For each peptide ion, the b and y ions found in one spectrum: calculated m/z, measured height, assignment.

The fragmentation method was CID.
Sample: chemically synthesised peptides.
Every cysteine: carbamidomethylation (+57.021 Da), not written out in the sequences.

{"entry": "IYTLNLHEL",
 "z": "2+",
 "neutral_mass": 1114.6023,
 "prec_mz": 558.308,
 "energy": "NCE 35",
 "m_z": [1002.5255, 984.5149, 855.4723, 839.4622, 738.4145, 625.3304, 511.2875, 501.7664, 492.7611, 491.2864, 420.2347, 398.2034, 378.2024, 277.1547],
 "rel_int": [7, 2, 5, 100, 14, 18, 7, 9, 30, 5, 2, 11, 11, 30],
 "ann": ["y8", "b8", "b7", "y7", "y6", "y5", "y4", "y8++", "b8++", "b4", "y7++", "y3", "b3", "b2"]}

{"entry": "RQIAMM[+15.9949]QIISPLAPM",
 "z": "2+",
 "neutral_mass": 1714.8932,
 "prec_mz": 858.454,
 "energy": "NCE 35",
 "m_z": [1469.7968, 1398.7596, 1318.6567, 1188.6228, 1101.5907, 988.5067, 875.4226, 841.4852, 783.9283, 747.3640, 735.4020, 728.4011, 699.8834, 643.3414, 615.3171, 594.8150, 551.2990, 528.2850, 318.1482, 247.1111],
 "rel_int": [93, 16, 2, 64, 75, 18, 7, 23, 32, 7, 100, 11, 23, 7, 32, 5, 2, 32, 7, 14],
 "ann": ["b13", "b12", "y12", "b10", "b9", "b8", "b7", "y8", "b14++", "b6", "b13++", "y7", "b12++", "b11++", "y6", "b10++", "b9++", "y5", "y3", "y2"]}

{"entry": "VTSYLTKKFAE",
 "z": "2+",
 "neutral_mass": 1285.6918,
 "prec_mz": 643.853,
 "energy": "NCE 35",
 "m_z": [1187.6306, 1139.6459, 1086.5830, 1068.6088, 999.5510, 921.5404, 836.4876, 793.4454, 723.4036, 665.3505, 622.3559, 594.3190, 570.3266, 564.3028, 543.7951, 534.8080, 500.2791, 494.2609, 461.2738, 451.2187, 418.7475, 397.2263, 366.1660, 362.2054, 288.1554, 219.0975, 201.1234],
 "rel_int": [4, 4, 39, 17, 22, 26, 46, 8, 72, 6, 45, 100, 77, 19, 99, 35, 25, 30, 8, 9, 10, 17, 11, 3, 3, 11, 9],
 "ann": ["y10", "b10", "y9", "b9", "y8", "b8", "y7", "b7", "y6", "b6", "y5", "y10++", "b10++", "b5", "y9++", "b9++", "y8++", "y4", "b8++", "b4", "y7++", "b7++", "y3", "y6++", "b3", "y2", "b2"]}

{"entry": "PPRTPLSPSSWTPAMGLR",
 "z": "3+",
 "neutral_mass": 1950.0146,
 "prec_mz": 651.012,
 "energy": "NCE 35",
 "m_z": [1307.6743, 1289.6307, 1206.6266, 1202.5986, 1105.5459, 1020.5472, 1018.5139, 933.5153, 931.4818, 927.4882, 888.9587, 803.9059, 800.9113, 750.3874, 749.4304, 745.4025, 738.3857, 702.8671, 662.3984, 645.3190, 644.3549, 603.8170, 601.8030, 553.2766, 549.3143, 547.3021, 510.7773, 476.2650, 467.2613, 466.2446, 452.2616, 423.7452, 375.2189, 373.2049, 351.2139, 345.2245, 331.7029, 322.6811, 288.2030, 275.1608, 274.1547],
 "rel_int": [3, 2, 2, 2, 4, 3, 6, 7, 12, 14, 3, 2, 1, 7, 16, 30, 3, 2, 9, 29, 100, 15, 33, 2, 1, 5, 8, 6, 7, 2, 1, 6, 3, 8, 2, 4, 3, 15, 1, 2, 8],
 "ann": ["b12", "y12", "b11", "y11", "y10", "b10", "y9", "b9", "y8", "y17++", "b17++", "b15++", "y15++", "y14++", "b7", "y7", "b14++", "b13++", "b6", "y12++", "y6", "b11++", "y11++", "y10++", "b5", "y5", "b10++", "y4", "b9++", "y8++", "b4", "b8++", "b7++", "y7++", "b3", "y3", "b6++", "y6++", "y2", "b5++", "y5++"]}

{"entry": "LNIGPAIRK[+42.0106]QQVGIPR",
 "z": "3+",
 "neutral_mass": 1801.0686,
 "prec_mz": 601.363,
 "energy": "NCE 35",
 "m_z": [844.9996, 787.9781, 765.9594, 731.4361, 709.4174, 702.9254, 680.9066, 679.4138, 669.4042, 654.3989, 631.3724, 618.8804, 567.3431, 566.3297, 562.3384, 541.3456, 442.2773, 399.2350, 398.2398, 341.2183, 272.1717, 228.1343],
 "rel_int": [7, 63, 2, 100, 1, 32, 7, 1, 3, 2, 4, 5, 3, 1, 10, 4, 7, 2, 5, 6, 1, 18],
 "ann": ["y15++", "y14++", "b14++", "y13++", "b13++", "y12++", "b12++", "b7", "y6", "y11++", "b11++", "y10++", "b10++", "b6", "y9++", "y5", "y4", "y7++", "b4", "b3", "y2", "b2"]}

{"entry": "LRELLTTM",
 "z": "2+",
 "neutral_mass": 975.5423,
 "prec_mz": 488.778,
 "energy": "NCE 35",
 "m_z": [827.4985, 726.4509, 707.3644, 625.4032, 578.3218, 512.3191, 465.2377, 432.2364, 414.2529, 399.2350, 352.1537, 270.1924, 251.1060, 150.0583],
 "rel_int": [95, 98, 7, 100, 2, 27, 20, 3, 23, 4, 45, 6, 65, 24],
 "ann": ["b7", "b6", "y6", "b5", "y5", "b4", "y4", "y7++", "b7++", "b3", "y3", "b2", "y2", "y1"]}

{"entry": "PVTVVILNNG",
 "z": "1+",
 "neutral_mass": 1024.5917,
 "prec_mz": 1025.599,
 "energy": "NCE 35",
 "m_z": [950.5670, 836.5240, 829.4778, 728.4301, 722.4811, 629.3617, 609.3970, 530.2933, 496.3130, 397.2445],
 "rel_int": [65, 65, 9, 9, 74, 13, 100, 13, 57, 17],
 "ann": ["b9", "b8", "y8", "y7", "b7", "y6", "b6", "y5", "b5", "b4"]}

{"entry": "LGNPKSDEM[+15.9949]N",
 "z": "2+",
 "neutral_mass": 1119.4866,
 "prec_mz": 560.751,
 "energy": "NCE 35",
 "m_z": [1007.4099, 988.4404, 950.3884, 841.4050, 836.3455, 712.3624, 611.1978, 597.3355, 524.1657, 510.3035, 504.2086, 494.7238, 475.6978, 421.2061, 418.6764, 409.1388, 370.1500, 285.1557, 280.0962, 171.1128],
 "rel_int": [5, 48, 7, 34, 55, 26, 8, 11, 16, 14, 11, 100, 32, 4, 10, 12, 1, 16, 12, 2],
 "ann": ["y9", "b9", "y8", "b8", "y7", "b7", "y5", "b6", "y4", "b5", "y9++", "b9++", "y8++", "b8++", "y7++", "y3", "y6++", "b3", "y2", "b2"]}

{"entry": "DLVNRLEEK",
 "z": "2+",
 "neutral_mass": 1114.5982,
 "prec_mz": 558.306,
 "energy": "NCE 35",
 "m_z": [969.5000, 887.4945, 840.4574, 788.4261, 711.4148, 674.3832, 598.3307, 518.2820, 500.7929, 444.2509, 405.1980, 394.7167, 328.1867, 276.1554, 259.6447, 229.1183],
 "rel_int": [38, 15, 100, 25, 10, 4, 8, 5, 79, 18, 3, 2, 2, 31, 5, 13],
 "ann": ["b8", "y7", "b7", "y6", "b6", "y5", "b5", "y4", "y8++", "y7++", "y3", "y6++", "b3", "y2", "y4++", "b2"]}

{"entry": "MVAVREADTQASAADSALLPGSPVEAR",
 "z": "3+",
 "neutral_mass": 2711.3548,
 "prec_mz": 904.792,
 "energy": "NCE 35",
 "m_z": [1169.5890, 1071.5284, 1038.5942, 1028.0125, 999.5016, 950.9753, 925.5101, 894.4332, 872.4294, 837.8912, 812.4261, 802.3727, 757.4025, 715.3734, 658.3519, 571.3198],
 "rel_int": [2, 4, 6, 4, 2, 76, 12, 16, 5, 8, 100, 1, 1, 2, 4, 3],
 "ann": ["b24++", "b22++", "y10", "b21++", "b20++", "b19++", "y9", "b18++", "b8", "b17++", "y8", "b16++", "b7", "y7", "y6", "y5"]}

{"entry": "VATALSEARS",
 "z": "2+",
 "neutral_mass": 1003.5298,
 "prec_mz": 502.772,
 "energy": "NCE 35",
 "m_z": [905.4687, 899.4945, 834.4316, 743.3934, 733.3839, 672.3563, 662.3468, 549.2627, 543.3137, 462.2307, 456.2816, 453.2380, 450.2509, 417.7194, 343.1976, 333.1881, 331.6770, 272.1605, 262.1510, 171.1128],
 "rel_int": [2, 3, 28, 4, 12, 7, 34, 68, 7, 20, 31, 1, 100, 17, 7, 16, 1, 6, 6, 6],
 "ann": ["y9", "b9", "y8", "b8", "y7", "b7", "y6", "y5", "b6", "y4", "b5", "y9++", "b9++", "y8++", "b4", "y3", "y6++", "b3", "y2", "b2"]}

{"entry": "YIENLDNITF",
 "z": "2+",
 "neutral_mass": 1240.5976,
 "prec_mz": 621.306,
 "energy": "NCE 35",
 "m_z": [1076.5259, 975.4782, 965.4575, 862.3941, 836.4149, 748.3512, 722.3719, 633.3243, 609.2878, 520.2402, 494.2609, 406.1973, 380.2180, 277.1547, 267.1339],
 "rel_int": [95, 73, 4, 13, 18, 62, 13, 56, 100, 18, 44, 11, 5, 13, 55],
 "ann": ["b9", "b8", "y8", "b7", "y7", "b6", "y6", "b5", "y5", "b4", "y4", "b3", "y3", "b2", "y2"]}

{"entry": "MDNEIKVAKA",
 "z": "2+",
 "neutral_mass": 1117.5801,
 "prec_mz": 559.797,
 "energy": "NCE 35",
 "m_z": [987.5469, 901.4448, 872.5200, 830.4077, 758.4771, 731.3392, 629.4344, 603.2443, 516.3504, 515.2735, 494.2771, 490.1602, 451.2260, 436.7636, 415.7075, 388.2554, 379.7422, 366.1733, 361.1176, 315.2209, 289.1870, 258.6788, 247.0747, 218.1499],
 "rel_int": [18, 88, 31, 37, 18, 19, 57, 34, 87, 74, 42, 69, 17, 100, 13, 28, 2, 3, 17, 3, 19, 1, 17, 16],
 "ann": ["y9", "b8", "y8", "b7", "y7", "b6", "y6", "b5", "y5", "b9++", "y9++", "b4", "b8++", "y8++", "b7++", "y4", "y7++", "b6++", "b3", "y6++", "y3", "y5++", "b2", "y2"]}

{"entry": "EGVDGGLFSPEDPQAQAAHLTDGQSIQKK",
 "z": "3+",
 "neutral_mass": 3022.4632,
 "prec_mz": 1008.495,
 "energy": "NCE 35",
 "m_z": [1439.1862, 1375.1387, 1369.6726, 1312.1592, 1283.6484, 1254.6801, 1203.5165, 1198.5957, 1125.0615, 1118.5112, 1117.6212, 1088.4895, 1081.5454, 1060.9978, 1033.0190, 968.4978, 959.4469, 953.9319, 910.9843, 903.4894, 862.3941, 798.4286, 788.4625, 775.3621, 762.9101, 731.4410, 698.8808, 663.3622, 628.2937, 603.3824, 452.2484],
 "rel_int": [1, 4, 7, 13, 11, 4, 8, 71, 85, 8, 4, 1, 100, 2, 5, 8, 3, 1, 77, 5, 7, 3, 16, 7, 2, 2, 2, 2, 7, 2, 1],
 "ann": ["b28++", "b27++", "y26++", "y25++", "y24++", "y11", "b12", "y22++", "y21++", "b22++", "y10", "b11", "y20++", "b21++", "y19++", "y18++", "b10", "b19++", "y17++", "y8", "b9", "y15++", "y7", "b8", "y14++", "y6", "y13++", "y12++", "b7", "y5", "y8++"]}